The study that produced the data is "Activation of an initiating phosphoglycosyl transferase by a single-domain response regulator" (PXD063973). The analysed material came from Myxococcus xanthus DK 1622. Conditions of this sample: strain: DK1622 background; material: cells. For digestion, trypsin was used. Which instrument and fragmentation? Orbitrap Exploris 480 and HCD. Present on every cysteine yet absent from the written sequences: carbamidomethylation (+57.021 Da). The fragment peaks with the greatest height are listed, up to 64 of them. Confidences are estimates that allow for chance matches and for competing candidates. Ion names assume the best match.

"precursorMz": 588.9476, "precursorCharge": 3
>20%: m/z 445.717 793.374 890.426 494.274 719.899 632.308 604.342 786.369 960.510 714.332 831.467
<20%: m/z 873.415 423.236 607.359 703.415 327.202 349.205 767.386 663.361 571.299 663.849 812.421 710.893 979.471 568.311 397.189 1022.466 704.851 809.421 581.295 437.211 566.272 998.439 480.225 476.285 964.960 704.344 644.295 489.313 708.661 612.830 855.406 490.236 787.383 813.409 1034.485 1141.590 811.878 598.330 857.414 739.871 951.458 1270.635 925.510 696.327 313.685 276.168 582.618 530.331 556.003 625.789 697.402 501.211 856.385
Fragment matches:
276.168  y2 +TR
423.236  y3 +F
494.274  y4 +A
607.359  y5 +L
767.386  y6 +C
979.471  y8 +PD
490.236  y8^2
811.878  y14^2
786.369  b8
998.439  b10 +PD
Match: AAAEKAEDPDCLAFTR
Estimated probability: 0.90
Modified residues: only the fixed ones
Molecular formula: C74H117N21O27S
Calculated mass: 1763.8148 Da
Precursor mass error: +3.5 ppm
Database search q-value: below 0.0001
Taxon: Myxococcus xanthus
Neutral mass: 1763.821 Da
Order not shown by the fragments: A3-D8, P9-D10, T15-R16
Probable co-eluting peptide: GM[+15.9949]KGELPGSPPDFEASK [z=3] - y5 581.295, b6 632.308, y6 696.327, y7 793.374, b9 873.415, y8 890.426, y10 1034.485